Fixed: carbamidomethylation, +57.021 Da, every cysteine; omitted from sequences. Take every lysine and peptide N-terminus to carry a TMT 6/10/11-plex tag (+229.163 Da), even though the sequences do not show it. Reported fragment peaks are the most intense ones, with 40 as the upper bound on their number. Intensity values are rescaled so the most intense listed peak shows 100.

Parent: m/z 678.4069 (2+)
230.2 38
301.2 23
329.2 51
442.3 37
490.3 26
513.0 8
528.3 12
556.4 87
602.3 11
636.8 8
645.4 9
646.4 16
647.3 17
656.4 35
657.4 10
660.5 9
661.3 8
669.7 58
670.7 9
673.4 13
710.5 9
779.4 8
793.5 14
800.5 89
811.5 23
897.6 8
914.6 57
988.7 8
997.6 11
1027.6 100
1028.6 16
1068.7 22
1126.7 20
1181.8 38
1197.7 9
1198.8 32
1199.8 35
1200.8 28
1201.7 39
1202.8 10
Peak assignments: 646.4 -> y5, 800.5 -> y7 +PG, 914.6 -> y8 +N, 1027.6 -> y9 +L, 329.2 -> b1 +V, 442.3 -> b2 +L, 556.4 -> b3 +N, 710.5 -> b5 +PG, 811.5 -> b6 +T, 997.6 -> b7 +W, 1068.7 -> b8 +A, 1181.8 -> b9 +L, 897.6 -> y8-NH3, 793.5 -> b6-H2O, 301.2 -> a1, 528.3 -> a3 or y4-NH3, 669.7 -> precursor-H2O(2+), 1028.6 -> y9 M+1
Peptide candidates:
  VLNPGTWALR, probability 99%
Modified residues: only the fixed ones
Molecular formula: C60[13C]4H103N16[15N]O15
Explained intensity: 63%
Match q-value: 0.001
Protein match: Laminin subunit alpha-5 (LAMA5, O15230)
Residues: 990-999
Taxon: Homo sapiens
Measured neutral mass: 1354.799 Da
Order taken from the database: P4-G5

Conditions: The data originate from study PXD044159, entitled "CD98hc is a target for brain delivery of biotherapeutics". Sample from Homo sapiens. Digested with trypsin. These are CID spectra acquired on Orbitrap Fusion. Fragment m/z values are accurate only to about 0.5.